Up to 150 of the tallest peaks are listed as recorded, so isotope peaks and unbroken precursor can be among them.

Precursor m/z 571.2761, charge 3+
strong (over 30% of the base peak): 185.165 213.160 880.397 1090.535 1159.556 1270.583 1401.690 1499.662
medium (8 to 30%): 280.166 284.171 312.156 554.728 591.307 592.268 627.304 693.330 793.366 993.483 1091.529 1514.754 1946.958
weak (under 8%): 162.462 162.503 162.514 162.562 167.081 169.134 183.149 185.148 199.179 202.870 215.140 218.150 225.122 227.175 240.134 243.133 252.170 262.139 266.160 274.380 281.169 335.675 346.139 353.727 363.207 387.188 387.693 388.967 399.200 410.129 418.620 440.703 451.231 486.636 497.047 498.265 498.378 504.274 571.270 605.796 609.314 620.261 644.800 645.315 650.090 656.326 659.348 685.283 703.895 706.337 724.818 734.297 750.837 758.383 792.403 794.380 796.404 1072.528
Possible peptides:
- VLLES[Phospho]PISSDSNKDK: 0.99
Modifications: phosphorylation on S5
Mass error: -0.7 ppm
Explained intensity: 63%
Bond coverage: 9 of 14
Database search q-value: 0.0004
Neutral mass: 1710.806 Da
Residues whose order the peaks leave open: V1-L2, L3-S5, N12-K13, D14-K15
Peak annotations: y2 at 262.139 | y4 at 504.274 | y5 at 591.307 | y6 at 706.337 | y7 at 793.366 | y8 at 880.397 | y8^2+ at 440.703 | y9 at 993.483 | y10 at 1090.535 | y13 at 1499.662 | b2 at 213.160 | y10-18 at 1072.528 | y11-98 at 1159.556 | y11-18^2+ at 620.261 | y12-98^2+ at 644.800 | y12-17^2+ at 685.283 | y13-98 at 1401.690 | y14-98 at 1514.754 | a2 at 185.165 | internal-LL-28 at 199.179 | internal-LE-28 at 215.140 | internal-LE-18 at 225.122 | internal-LL at 227.175 | internal-LE at 243.133 | internal-LES[Phospho] at 410.129

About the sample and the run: Sample from Carassius carassius. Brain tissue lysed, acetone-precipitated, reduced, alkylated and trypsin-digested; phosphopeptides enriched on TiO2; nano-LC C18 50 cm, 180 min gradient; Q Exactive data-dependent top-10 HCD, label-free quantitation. Recorded for this sample: material: brain; extract: phosphopeptides (TiO2 enrichment). Digest: trypsin. The spectra were recorded on Q Exactive.